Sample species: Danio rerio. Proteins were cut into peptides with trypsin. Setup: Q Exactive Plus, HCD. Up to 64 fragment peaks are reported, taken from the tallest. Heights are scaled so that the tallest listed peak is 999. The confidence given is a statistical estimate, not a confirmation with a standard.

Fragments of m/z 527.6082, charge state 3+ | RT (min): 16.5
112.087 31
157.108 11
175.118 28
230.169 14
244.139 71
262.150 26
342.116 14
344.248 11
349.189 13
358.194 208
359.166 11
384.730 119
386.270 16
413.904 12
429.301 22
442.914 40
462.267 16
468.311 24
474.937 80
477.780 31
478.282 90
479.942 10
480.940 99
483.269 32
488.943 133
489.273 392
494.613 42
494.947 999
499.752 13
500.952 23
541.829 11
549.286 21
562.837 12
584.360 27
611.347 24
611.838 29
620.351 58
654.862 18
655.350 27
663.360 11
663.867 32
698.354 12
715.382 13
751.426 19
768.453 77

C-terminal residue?
R = arginine.

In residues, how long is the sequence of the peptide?
11 residues long.

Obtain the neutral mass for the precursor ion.
Subtract 1.00728 from the m/z and multiply the result by 3: 1579.803 Da.

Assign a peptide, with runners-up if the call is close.
(+229.16)-RVPADSLRDS(+79.97)R
Confidence in the match: 98%

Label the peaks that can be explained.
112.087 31 imm. R-NH3
157.108 11 y1-H2O
175.118 28 y1
230.169 14 whole tag
244.139 71 y2-H3PO4
262.150 26 n/a
342.116 14 y2
344.248 11 n/a
349.189 13 n/a
358.194 208 y6-H3PO4(2+)
359.166 11 y3-H3PO4
384.730 119 b5(2+)
386.270 16 b1
413.904 12 n/a
429.301 22 n/a
442.914 40 n/a
462.267 16 n/a
468.311 24 b2-NH3
474.937 80 n/a
477.780 31 n/a
478.282 90 n/a
479.942 10 n/a
480.940 99 n/a
483.269 32 n/a
488.943 133 n/a
489.273 392 n/a
494.613 42 n/a
494.947 999 prec-H3PO4(3+)
499.752 13 y9-H3PO4(2+)
500.952 23 n/a
541.829 11 n/a
549.286 21 y10-H3PO4(2+)
562.837 12 b8(2+)
584.360 27 n/a
611.347 24 b9-H2O(2+)
611.838 29 b9-NH3(2+)
620.351 58 b9(2+)
654.862 18 b10-H3PO4(2+)
655.350 27 n/a
663.360 11 n/a
663.867 32 n/a
698.354 12 n/a
715.382 13 y6-H3PO4
751.426 19 b5-NH3
768.453 77 b5

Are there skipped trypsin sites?
The chain stayed uncut after R1 and R8, which makes 2.

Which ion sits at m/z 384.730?
The ion at m/z 384.730 is b5(2+), corresponding to the first 5 residues (RVPAD), charge 2+.

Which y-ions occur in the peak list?
y1 and y2.

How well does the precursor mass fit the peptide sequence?
Taking 527.6084 as the calculated m/z, the error equals -0.4 ppm.